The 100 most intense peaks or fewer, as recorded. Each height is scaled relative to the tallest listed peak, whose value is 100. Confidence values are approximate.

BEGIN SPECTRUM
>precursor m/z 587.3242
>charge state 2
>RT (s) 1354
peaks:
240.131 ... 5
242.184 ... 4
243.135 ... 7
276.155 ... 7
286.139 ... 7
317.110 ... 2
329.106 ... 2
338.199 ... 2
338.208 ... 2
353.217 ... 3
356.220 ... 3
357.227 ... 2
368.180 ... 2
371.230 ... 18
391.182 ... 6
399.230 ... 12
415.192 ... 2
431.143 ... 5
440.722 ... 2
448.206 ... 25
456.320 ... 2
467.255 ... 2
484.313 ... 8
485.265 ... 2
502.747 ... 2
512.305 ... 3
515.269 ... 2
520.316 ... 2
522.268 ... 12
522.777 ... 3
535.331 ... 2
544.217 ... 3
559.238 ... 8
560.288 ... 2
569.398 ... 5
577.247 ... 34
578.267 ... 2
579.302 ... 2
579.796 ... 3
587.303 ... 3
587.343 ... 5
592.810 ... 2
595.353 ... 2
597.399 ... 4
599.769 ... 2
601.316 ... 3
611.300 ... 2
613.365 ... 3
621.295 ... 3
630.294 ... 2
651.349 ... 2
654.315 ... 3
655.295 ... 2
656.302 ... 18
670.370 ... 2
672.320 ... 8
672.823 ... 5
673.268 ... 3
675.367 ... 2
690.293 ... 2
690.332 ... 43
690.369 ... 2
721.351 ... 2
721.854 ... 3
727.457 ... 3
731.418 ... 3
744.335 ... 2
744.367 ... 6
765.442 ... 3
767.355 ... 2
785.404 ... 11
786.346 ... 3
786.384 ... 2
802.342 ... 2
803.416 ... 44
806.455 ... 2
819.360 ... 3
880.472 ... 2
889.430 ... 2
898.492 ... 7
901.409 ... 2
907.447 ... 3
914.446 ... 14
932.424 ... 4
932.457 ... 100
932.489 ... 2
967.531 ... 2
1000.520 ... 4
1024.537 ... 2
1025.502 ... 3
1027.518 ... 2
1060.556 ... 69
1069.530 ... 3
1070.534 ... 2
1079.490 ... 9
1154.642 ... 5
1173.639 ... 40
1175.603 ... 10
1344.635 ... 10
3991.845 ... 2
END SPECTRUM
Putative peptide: LKELLEGDEK, probability 0.99
Modified residues: none | Mass error: +4.2 ppm | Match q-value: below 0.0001
Peaks accounted for: 242.18 is b_2, 243.14 is internal EL, 276.16 is y_2, 338.21 is internal ELL-H2O, 353.22 is b_3-H2O, 356.22 is internal ELL, 371.23 is b_3, 391.18 is y_3, 431.14 is internal EGDE, 448.21 is y_4, 456.32 is a_4, 484.31 is b_4, 522.27 is y_9-NH3 2+, 559.24 is y_5-H2O, 577.25 is y_5, 597.40 is b_5, 672.32 is y_6-H2O, 690.33 is y_6, 765.44 is b_7-H2O, 785.40 is y_7-H2O, 786.38 is y_7-NH3, 803.42 is y_7, 880.47 is b_8-H2O, 898.49 is b_8, 914.45 is y_8-H2O, 932.46 is y_8, 1060.56 is y_9, 1173.64 is p

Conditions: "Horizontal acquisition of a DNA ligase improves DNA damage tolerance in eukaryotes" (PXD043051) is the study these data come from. The sample derives from Adineta vaga. The protein sample was treated with trypsin for digestion. MS/MS acquired on timsTOF Pro.